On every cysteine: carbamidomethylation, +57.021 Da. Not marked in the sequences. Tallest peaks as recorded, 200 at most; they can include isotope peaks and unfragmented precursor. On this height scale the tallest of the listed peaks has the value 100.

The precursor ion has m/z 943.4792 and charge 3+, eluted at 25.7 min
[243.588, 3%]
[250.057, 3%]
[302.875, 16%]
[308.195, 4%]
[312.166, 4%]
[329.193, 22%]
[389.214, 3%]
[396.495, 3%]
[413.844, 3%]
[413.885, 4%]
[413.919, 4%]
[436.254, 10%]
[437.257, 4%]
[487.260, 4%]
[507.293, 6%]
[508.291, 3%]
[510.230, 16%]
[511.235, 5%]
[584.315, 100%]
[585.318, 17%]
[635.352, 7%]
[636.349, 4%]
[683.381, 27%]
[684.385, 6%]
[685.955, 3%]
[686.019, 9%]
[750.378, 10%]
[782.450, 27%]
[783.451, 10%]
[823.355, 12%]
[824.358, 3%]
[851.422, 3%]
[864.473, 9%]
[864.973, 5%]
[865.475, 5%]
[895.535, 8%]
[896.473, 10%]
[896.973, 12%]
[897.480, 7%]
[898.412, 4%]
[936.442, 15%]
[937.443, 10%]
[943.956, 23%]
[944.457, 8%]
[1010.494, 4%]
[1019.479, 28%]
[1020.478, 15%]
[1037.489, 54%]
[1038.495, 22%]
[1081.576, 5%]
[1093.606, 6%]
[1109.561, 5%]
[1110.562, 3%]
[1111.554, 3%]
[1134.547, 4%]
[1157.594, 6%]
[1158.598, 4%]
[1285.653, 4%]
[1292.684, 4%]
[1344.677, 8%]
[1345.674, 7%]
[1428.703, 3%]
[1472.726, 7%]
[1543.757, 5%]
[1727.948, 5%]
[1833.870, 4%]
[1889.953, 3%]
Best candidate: HGLSDPSEITPPIQAQDM[+15.9949]IVVPSAPGR (0.99)
Mods: oxidation on M18; Calculated monoisotopic mass: 2827.4174 Da; Precursor mass error: -0.6 ppm; Share of listed intensity explained: 78%; Bond coverage: 15 of 26; Protein match: Myomesin 2 (Myom2, Q14BI5); Residues the ladder does not order: H1-D5, P6-E8, P12-I13, D17-M18, S23-A24, P25-R27
Peak identities: 308.195 -> internal PPI; 312.166 -> y3-NH3; 329.193 -> y3; 436.254 -> internal PPIQ; 437.257 -> internal PPIQ 13C; 487.260 -> y5; 507.293 -> internal PPIQA; 510.230 -> b5; 511.235 -> b5 13C; 584.315 -> y6; 585.318 -> y6 13C; 635.352 -> internal PPIQAQ; 683.381 -> y7; 684.385 -> y7 13C; 782.450 -> y8; 783.451 -> y8 13C; 823.355 -> b8; 824.358 -> b8 13C; 864.473 -> y17-CH4SO²⁺; 864.973 -> y17-CH4SO²⁺ 13C; 865.475 -> y17-CH4SO²⁺ 13C2; 895.535 -> y9; 896.473 -> y17²⁺; 896.973 -> y17²⁺ 13C; 897.480 -> y17²⁺ 13C2; 936.442 -> b9; 937.443 -> b9 13C; 1019.479 -> b10-H2O; 1020.478 -> b10-H2O 13C; 1037.489 -> b10; 1038.495 -> b10 13C; 1134.547 -> b11; 1157.594 -> y11; 1158.598 -> y11 13C; 1285.653 -> y12; 1344.677 -> b13; 1345.674 -> b13 13C; 1472.726 -> b14; 1543.757 -> b15; 1727.948 -> y17-CH4SO

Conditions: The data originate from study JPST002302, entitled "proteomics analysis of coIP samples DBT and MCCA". This sample is of Mus musculus origin. Experimental condition: treatment: IgG control pull-down. enzyme=trypsin. The mass spectrometer used was Q Exactive, with HCD as the fragmentation method.